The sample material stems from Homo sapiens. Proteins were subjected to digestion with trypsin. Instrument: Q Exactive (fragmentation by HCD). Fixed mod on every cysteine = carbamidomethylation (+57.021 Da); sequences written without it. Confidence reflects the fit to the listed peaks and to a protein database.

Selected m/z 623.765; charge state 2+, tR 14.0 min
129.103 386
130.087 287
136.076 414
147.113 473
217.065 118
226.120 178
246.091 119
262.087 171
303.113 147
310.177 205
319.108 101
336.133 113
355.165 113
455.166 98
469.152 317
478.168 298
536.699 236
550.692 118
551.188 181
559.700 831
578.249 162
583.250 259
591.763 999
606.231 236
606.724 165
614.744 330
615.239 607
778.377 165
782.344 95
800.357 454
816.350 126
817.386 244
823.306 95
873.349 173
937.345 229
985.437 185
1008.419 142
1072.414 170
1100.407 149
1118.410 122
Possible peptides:
1. M(ox)NGQPQENYK + a sodium ion in place of a proton (+21.982 Da) (site open) - probable, 90%
Explained peaks: 129.103 = y1-H2O | 130.087 = y1-NH3 | 136.076 = Imm-Y | 147.113 = y1 | 262.087 = b2 | 310.177 = y2 | 319.108 = b3 | 591.763 = p-CH4SO++ | 782.344 = y6-H2O | 800.357 = y6 | 823.306 = b7 | 873.349 = b8-CH4SO | 937.345 = b8 | 985.437 = y8 | 1072.414 = a9 | 1100.407 = b9